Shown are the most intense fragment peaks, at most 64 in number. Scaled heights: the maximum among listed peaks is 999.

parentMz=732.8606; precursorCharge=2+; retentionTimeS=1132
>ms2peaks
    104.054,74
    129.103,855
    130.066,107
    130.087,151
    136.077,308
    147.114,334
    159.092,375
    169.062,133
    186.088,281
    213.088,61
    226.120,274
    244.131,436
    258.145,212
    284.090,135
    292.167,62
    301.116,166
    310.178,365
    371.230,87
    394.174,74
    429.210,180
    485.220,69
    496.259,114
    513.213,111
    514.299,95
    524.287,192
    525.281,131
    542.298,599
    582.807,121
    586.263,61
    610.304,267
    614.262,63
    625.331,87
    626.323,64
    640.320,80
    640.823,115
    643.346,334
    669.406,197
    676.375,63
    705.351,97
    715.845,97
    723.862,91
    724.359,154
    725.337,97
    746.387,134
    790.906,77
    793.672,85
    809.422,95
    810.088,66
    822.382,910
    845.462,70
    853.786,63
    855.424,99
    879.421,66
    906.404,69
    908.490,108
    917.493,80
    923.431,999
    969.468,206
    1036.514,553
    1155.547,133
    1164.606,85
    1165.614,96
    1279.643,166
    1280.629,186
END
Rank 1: GQDKITPDNWYK, probability 99%
Molecular formula: C66H97N17O21 | Cleavages seen: 10 of 11 | Species: Acididesulfobacillus acetoxydans | Measured neutral mass: 1463.707 Da
Marked peaks: 129.103 is y1-H2O, 130.087 is y1-NH3, 136.077 is imm Y, 147.114 is y1, 159.092 is imm W, 169.062 is b2-NH3, 186.088 is b2, 213.088 is internal-PD, 244.131 is internal-DK, 284.090 is b3-NH3, 292.167 is y2-H2O, 301.116 is b3, 310.178 is y2, 429.210 is b4, 496.259 is y3, 513.213 is internal-PDNW, 514.299 is a5, 524.287 is b5-H2O, 542.298 is b5, 582.807 is y9 2+, 610.304 is y4, 625.331 is b6-H2O, 626.323 is b6-NH3, 640.320 is y10 2+, 640.823 is y10 2+ iso1, 643.346 is b6, 723.862 is p-H2O 2+, 724.359 is p-NH3 2+, 725.337 is y5, 822.382 is y6, 855.424 is b8, 906.404 is y7-NH3, 923.431 is y7, 969.468 is b9, 1036.514 is y8, 1155.547 is b10, 1164.606 is y9, 1165.614 is y9 iso1, 1279.643 is y10
Another precursor seems to contribute: SGIIMPDTAKEKPQEGEVVAVGPGKMEK (4+), giving 258.145 is b3, 371.230 is b4, 746.387 is y7, 845.462 is y8

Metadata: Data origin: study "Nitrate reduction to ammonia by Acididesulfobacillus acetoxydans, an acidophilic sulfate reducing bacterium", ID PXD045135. The biological source of the sample is Acididesulfobacillus acetoxydans. Conditions of this sample: strain: DSM 29876; material: cells; medium: anoxic basal medium with glycerol and yeast extract; time: mid-exponential phase; treatment: nitrate as electron acceptor (20 mM nitrate). For digestion, trypsin was used. Recorded with HCD fragmentation (instrument: Orbitrap Exploris 480).